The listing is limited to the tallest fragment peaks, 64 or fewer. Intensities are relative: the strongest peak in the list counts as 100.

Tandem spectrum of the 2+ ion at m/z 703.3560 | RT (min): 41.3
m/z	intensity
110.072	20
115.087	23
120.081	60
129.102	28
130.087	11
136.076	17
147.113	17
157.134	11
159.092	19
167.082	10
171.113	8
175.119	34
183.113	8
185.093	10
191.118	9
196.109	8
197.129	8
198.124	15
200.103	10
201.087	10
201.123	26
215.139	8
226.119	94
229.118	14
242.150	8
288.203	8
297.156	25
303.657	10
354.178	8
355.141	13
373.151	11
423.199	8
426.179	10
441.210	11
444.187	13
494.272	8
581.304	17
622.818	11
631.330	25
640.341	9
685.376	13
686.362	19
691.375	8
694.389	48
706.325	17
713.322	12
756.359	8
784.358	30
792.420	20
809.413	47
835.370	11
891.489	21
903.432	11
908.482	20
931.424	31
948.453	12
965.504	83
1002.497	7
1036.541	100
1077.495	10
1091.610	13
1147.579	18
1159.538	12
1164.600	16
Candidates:
#1 GSPQAGVDLSFATR [high]
Formula: C60H96N18O21
Mass error: -1.6 ppm
Bond coverage: 10 of 13
Protein's organism: Homo sapiens
Fragment annotation: 1036.54 -> y10; 226.12 -> internal-PQ; 965.50 -> y9; 120.08 -> imm F; 694.39 -> y6; 809.41 -> y7; 175.12 -> y1; 201.12 -> internal-LS; 297.16 -> internal-PQA; 631.33 -> y12++; 908.48 -> y8; 1147.58 -> y11-NH3; 581.30 -> y5; 1164.60 -> y11; 198.12 -> internal-PQ-CO; 229.12 -> internal-DL; 622.82 -> y12-NH3++; 441.21 -> b5; 185.09 -> internal-SP; 200.10 -> internal-QA; 167.08 -> internal-SP-H2O; 494.27 -> y4; 354.18 -> internal-PQAG; 183.11 -> internal-LS-H2O; 423.20 -> b5-H2O

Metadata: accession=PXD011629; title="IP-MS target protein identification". Sample details: material: SDS-PAGE gel band of immunoprecipitate; treatment: immunoprecipitation with monoclonal antibody; extract: antibody pull-down, in-gel digest. Proteolytic enzyme: trypsin. The fragments were produced by HCD.